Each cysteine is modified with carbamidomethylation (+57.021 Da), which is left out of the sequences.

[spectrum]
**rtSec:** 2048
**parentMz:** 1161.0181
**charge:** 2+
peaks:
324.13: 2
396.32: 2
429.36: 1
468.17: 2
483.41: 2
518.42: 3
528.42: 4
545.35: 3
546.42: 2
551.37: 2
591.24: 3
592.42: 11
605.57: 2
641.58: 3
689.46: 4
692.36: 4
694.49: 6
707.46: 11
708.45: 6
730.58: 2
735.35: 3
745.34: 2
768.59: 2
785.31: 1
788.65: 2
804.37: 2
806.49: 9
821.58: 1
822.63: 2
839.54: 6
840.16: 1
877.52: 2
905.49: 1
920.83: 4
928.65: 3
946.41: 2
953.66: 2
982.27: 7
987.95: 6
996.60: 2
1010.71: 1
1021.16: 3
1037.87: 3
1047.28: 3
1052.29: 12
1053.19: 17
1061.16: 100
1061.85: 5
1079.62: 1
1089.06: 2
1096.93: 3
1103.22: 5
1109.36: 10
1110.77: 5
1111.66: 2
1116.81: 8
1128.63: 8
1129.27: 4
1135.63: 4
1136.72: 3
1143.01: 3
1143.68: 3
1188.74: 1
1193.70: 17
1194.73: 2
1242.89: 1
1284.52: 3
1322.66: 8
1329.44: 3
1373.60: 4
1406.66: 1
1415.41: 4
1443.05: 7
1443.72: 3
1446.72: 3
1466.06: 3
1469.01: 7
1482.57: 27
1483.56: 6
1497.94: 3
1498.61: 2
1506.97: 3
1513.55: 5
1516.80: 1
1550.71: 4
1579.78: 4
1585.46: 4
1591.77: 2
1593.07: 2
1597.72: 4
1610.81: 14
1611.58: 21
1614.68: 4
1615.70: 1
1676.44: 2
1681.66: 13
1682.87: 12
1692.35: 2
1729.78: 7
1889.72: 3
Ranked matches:
- LSPENVAGACEGGCLVDCGSLR, 0.99
PTMs: only the fixed ones
Formula: C92H153N29O35S3
Theoretical neutral mass: 2320.0246 Da
Backbone bonds with an ion: 10 of 21
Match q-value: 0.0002
Protein match: Phosphodiesterase (Pde6b, A6KPF9)
Location: 27-48
Protein's organism: Rattus norvegicus
Peak assignments:
m/z 592.42: y5
m/z 689.46: y6-H2O
m/z 694.49: b7-NH3
m/z 707.46: y6
m/z 708.45: y6 isotope
m/z 806.49: y7
m/z 839.54: b9
m/z 1052.29: y20-H2O++
m/z 1061.16: y20++
m/z 1079.62: y9
m/z 1128.63: b11
m/z 1193.70: y11
m/z 1194.73: y11 isotope
m/z 1322.66: y12
m/z 1482.57: y13
m/z 1483.56: y13 isotope
m/z 1597.72: b16-NH3
m/z 1610.81: y15
m/z 1681.66: y16
m/z 1729.78: b17

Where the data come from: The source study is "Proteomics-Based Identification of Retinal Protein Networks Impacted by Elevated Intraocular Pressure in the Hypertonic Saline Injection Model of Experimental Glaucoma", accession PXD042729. Taxon: Rattus norvegicus. Sample conditions: strain: Brown Norway; material: retina; health: ocular hypertension; treatment: hypertonic saline episcleral vein injection; time: 3 weeks after ocular hypertension. The peptides come from proteins digested with trypsin. The instrument was LTQ Orbitrap Velos. Fragment masses are of low resolution, good to about 0.5 m/z.